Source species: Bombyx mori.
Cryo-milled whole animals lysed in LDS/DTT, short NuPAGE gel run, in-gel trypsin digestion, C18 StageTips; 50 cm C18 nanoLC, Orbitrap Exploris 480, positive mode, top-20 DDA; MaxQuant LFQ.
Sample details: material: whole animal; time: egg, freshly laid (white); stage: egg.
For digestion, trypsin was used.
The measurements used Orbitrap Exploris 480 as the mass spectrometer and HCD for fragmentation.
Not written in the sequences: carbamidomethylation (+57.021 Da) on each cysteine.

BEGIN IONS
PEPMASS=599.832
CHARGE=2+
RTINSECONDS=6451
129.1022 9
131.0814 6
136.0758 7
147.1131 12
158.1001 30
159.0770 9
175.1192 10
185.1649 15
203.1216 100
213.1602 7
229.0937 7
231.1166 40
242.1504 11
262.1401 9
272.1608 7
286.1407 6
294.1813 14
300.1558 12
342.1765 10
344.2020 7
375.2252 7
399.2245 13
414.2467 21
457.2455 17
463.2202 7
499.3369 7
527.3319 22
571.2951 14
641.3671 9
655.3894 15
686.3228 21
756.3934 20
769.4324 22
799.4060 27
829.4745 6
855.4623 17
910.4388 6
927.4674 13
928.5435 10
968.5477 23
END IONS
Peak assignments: y1-H2O = 129.1022, imm Y = 136.0758, y1 = 147.1131, int VL-CO = 185.1649, a2 = 203.1216, int VL = 213.1602, b2 = 231.1166, int VDA = 286.1407, y2 = 294.1813, int DAL = 300.1558, b3 = 344.2020, int LVDA = 399.2245, y3 = 457.2455, int DALY = 463.2202, y5 = 641.3671, y6 = 756.3934, y7 = 855.4623, y8 = 968.5477
Assignment: MVLVDALYFK (confidence 99%)
Backbone bonds with an ion: 7 of 9
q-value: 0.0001
From protein: Serpin-32 (C0J8I1)
Residues: 177-186
Order not shown by the fragments: M1-V2, A6-L7